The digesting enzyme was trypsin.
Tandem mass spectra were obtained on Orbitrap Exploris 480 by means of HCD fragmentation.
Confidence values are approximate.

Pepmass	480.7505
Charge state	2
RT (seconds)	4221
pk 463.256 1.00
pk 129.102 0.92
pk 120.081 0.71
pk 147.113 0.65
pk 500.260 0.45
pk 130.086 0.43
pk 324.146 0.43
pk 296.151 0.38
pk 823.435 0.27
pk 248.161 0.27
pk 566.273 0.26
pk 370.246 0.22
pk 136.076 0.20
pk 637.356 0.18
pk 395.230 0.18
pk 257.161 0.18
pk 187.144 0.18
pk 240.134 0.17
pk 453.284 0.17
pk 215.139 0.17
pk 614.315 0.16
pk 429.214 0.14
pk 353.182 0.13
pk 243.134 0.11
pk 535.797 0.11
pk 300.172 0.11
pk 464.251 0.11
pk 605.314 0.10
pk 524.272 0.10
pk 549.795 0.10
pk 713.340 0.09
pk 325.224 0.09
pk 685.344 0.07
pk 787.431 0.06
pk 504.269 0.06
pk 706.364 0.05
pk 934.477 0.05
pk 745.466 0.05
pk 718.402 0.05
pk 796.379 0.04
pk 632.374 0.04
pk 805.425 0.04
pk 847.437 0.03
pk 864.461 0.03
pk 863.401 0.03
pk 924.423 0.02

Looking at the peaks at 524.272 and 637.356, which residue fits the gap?
The interval measures 113.084 and matches leucine or isoleucine (L/I), residue mass 113.084.

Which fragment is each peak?
y1: 147.113
y2: 248.161
y3: 395.230
y4: 524.272
y5: 637.356
y6: 823.435
b2: 324.146
b4: 566.273
b5: 713.340
y1-18: 129.102
y1-17: 130.086
y6-18: 805.425
b6-18: 796.379
a2: 296.151
a5: 685.344
int. LE-28: 215.139
int. LE: 243.134
int. WL: 300.172
int. WLE: 429.214
imm F: 120.081

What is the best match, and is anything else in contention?
HWLEFTK
Assignment confidence: confident, 99%

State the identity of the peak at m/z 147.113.
m/z 147.113: y1, the last residue (K), charge 1+.

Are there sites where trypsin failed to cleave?
None present.